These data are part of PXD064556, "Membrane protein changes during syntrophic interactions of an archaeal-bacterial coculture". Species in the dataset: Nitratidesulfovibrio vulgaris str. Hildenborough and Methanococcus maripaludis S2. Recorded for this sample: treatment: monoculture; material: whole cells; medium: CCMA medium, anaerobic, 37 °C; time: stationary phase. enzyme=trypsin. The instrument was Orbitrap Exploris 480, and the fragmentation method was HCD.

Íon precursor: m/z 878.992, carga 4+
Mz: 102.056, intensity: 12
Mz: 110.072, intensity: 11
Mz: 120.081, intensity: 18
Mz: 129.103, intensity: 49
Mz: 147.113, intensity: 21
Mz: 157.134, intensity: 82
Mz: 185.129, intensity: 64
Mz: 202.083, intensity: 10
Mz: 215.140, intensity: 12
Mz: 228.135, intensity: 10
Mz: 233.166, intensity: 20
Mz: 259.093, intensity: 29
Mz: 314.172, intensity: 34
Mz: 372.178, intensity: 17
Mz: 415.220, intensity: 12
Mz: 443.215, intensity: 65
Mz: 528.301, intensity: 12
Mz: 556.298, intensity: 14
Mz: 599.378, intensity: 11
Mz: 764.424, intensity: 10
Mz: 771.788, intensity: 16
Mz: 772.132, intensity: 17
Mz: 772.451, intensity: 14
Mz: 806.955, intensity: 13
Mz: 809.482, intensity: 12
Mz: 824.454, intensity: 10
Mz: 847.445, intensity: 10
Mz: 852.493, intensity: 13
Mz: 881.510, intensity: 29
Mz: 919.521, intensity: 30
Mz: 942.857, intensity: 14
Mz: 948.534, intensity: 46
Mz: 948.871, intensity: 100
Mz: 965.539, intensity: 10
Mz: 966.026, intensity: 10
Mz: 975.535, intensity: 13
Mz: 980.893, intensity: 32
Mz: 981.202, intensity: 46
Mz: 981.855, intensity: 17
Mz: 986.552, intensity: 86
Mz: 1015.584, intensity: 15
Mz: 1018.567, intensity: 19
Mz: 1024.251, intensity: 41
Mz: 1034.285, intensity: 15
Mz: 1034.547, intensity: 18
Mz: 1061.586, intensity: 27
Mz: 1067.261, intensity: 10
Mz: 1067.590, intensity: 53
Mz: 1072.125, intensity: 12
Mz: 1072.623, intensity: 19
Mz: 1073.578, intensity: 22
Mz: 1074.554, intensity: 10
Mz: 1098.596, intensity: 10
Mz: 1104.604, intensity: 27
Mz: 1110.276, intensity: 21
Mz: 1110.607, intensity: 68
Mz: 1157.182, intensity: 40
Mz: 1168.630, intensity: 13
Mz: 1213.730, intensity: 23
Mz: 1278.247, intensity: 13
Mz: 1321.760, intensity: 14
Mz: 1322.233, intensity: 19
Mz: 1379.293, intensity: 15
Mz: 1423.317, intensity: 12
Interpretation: AIEELNSNSEIGLIITTERIGEKIRDAISSIK [strong]
PTMs: none
Calculated mass: 3511.9097 Da
Intensity explained: 66%
From protein: A-type ATP synthase subunit F (atpF, Q6LYE8)
Location: 35-66
Residues whose order the peaks leave open: A1-I2, G12-L13, I15-I31
Labelled peaks:
102.056  immonium E
129.103  y1-H2O
147.113  y1
157.134  a2
185.129  b2
202.083  NS internal
215.140  IT internal
228.135  LN internal
259.093  EE internal
314.172  b3
372.178  IEE internal
415.220  a4
443.215  b4
528.301  a5
556.298  b5
771.788  y21+++
809.482  y22+++
852.493  y23+++
881.510  y24+++
919.521  y25+++
948.534  y26+++
948.871  y26+++ isotope
986.552  y27+++
1015.584  y18++
1024.251  y28+++
1067.261  y29+++
1072.125  y19++
1072.623  y19++ isotope
1110.276  y30+++
1110.607  y30+++ isotope
1157.182  y21++
1213.730  y22++
1278.247  y23++
1321.760  y24++